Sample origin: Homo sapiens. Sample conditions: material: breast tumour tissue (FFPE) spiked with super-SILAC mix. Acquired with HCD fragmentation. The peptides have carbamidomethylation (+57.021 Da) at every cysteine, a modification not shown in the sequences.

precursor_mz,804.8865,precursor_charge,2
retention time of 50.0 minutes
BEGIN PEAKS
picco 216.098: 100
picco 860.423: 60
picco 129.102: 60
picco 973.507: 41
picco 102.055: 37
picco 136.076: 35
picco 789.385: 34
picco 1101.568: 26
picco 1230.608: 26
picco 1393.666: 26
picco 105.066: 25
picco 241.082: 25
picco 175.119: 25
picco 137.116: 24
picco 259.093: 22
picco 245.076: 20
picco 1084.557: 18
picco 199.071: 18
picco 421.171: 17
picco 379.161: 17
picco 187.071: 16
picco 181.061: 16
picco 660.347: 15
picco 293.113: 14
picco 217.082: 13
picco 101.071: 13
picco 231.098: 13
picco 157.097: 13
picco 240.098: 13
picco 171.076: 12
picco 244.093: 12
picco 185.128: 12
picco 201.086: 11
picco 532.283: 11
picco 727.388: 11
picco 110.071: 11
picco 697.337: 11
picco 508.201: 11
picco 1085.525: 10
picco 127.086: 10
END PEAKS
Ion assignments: {"immonium Q": 101.07, "immonium E": 102.06, "immonium Y": 136.08, "int LA": 185.13, "b2-NH3": 199.07, "int AE": 201.09, "b2": 216.10, "int YE": 293.11, "b3": 379.16, "int QYE": 421.17, "b4": 508.20, "y4": 532.28, "y5": 660.35, "y11++": 697.34, "y6": 789.39, "y7": 860.42, "y8": 973.51, "y9": 1101.57, "y10": 1230.61, "y11": 1393.67}
Possible peptides:
* SQYEQLAEQNRKD, 99%
Molecular formula: C66H105N21O26
Precursor error: +2.8 ppm
Matched intensity: 59%
Source protein: Keratin, type I cytoskeletal 10 (KRT10, P13645)
Location: 323-335
Organism: Homo sapiens